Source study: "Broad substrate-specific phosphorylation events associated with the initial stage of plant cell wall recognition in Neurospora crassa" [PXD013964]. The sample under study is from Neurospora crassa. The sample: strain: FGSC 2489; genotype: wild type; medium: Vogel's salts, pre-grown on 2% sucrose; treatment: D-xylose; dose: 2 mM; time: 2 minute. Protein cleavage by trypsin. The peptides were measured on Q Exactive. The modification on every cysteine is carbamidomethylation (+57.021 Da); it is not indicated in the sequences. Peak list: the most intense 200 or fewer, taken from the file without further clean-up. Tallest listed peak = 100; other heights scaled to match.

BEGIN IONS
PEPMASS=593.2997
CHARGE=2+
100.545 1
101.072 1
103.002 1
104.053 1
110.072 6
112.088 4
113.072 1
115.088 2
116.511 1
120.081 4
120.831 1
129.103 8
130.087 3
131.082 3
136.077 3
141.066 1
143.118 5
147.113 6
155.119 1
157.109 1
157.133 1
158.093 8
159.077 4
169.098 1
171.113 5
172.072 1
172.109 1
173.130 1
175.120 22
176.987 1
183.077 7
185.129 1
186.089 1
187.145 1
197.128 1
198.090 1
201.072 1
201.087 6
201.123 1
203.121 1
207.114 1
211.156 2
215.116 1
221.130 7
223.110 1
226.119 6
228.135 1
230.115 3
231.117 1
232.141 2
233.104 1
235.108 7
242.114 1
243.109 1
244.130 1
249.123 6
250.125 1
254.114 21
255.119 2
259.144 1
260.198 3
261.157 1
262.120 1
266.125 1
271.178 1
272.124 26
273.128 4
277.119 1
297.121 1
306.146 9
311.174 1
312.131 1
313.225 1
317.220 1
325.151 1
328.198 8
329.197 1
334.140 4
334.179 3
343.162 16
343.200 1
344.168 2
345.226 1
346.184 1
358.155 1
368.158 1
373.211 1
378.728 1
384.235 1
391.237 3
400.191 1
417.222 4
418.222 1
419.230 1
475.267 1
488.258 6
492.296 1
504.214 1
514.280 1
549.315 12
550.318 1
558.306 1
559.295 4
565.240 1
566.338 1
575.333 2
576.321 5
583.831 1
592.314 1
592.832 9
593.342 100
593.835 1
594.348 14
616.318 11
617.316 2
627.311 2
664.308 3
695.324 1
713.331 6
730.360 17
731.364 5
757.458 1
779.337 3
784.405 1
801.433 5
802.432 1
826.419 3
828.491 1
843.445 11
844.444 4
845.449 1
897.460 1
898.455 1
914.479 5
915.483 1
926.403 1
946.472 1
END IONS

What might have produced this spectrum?
* (ac)-ASAALNGAAANGR | 99%

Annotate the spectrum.
272.124: b3
175.120: y1
254.114: b3-H2O
730.360: y8
343.162: b4
616.318: y7
843.445: y9
158.093: y1-NH3
183.077: b2-H2O
488.258: y5
713.331: y8-NH3
201.087: b2
731.364: y8 isotope
914.479: y10
559.295: y6
112.088: imm(R-NH3)
844.444: y9 isotope
159.077: int. SA
417.222: y4
273.128: b3 isotope
826.419: y9-NH3
230.115: int. SAA
131.082: int. SA-CO
232.141: y2
255.119: b3-H2O isotope
344.168: b4 isotope
627.311: b7
617.316: y7 isotope
346.184: y3
215.116: y2-NH3
244.130: a3
915.483: y10 isotope
897.460: y10-NH3
172.072: int. NG
141.066: int. SA-H2O
325.151: b4-H2O
243.109: int. NGA
418.222: y4 isotope
400.191: y4-NH3
231.117: int. SAA isotope
157.133: int. AL-CO
185.129: int. AL
228.135: int. LN
186.089: int. AN
343.200: int. SAAL
845.449: y9 2nd isotope
157.109: y1-H2O

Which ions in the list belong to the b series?
b2, b3, b4 and b7.

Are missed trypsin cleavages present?
There are none.

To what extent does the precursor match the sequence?
Calculated m/z 593.3022 implies an error of -4.2 ppm.

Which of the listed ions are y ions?
y1, y2, y3, y4, y5, y6, y7, y8, y9 and y10.